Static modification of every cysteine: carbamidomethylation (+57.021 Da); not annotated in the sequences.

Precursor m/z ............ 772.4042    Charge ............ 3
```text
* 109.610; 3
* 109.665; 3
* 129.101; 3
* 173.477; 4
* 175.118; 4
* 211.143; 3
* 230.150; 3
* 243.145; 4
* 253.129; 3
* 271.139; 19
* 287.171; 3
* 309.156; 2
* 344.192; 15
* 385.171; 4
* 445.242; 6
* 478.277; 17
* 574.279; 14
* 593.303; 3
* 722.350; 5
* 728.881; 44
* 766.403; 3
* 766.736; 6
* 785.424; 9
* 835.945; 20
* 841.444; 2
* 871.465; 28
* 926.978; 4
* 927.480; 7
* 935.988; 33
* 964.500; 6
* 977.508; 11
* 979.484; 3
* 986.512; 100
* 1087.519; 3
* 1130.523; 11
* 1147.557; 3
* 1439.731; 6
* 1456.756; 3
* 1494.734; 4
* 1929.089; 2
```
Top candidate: TK(gg)TEATIPLVPGRDEDFVGR (almost certain, 99%)
Modified residues: a diglycine remnant of ubiquitin on K2 | Calculated monoisotopic mass: 2314.1917 Da | Matched intensity: 84% | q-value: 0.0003 | Protein: NEDD4 family-interacting protein 1 (Ndfip1, Q8R0W6) | Observed mass: 2314.191 Da | Stretches of unproven order: T1-K2, P8-V10, P11-D14, F17-G19
Interpreted peaks: y1 = 175.118 | y4 = 478.277 | y5 = 593.303 | y6 = 722.350 | y10 = 1147.557 | y13 = 1456.756 | y13^2 = 728.881 | y14^2 = 785.424 | y15^2 = 835.945 | y16^2 = 871.465 | y17^2 = 935.988 | y18^2 = 986.512 | b2 = 344.192 | b3 = 445.242 | b4 = 574.279 | y10-17 = 1130.523 | y13-17 = 1439.731 | y17-18^2 = 926.978 | y17-17^2 = 927.480 | y18-18^2 = 977.508 | b7-18 = 841.444 | precursor-18^3 = 766.403 | precursor-17^3 = 766.736 | internal IP = 211.143

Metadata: Source organism: Mus musculus. Experimental condition: material: liver tissue; health: normal tissue. The proteins were cleaved with trypsin. Spectra were acquired by HCD fragmentation; the instrument was Orbitrap Fusion.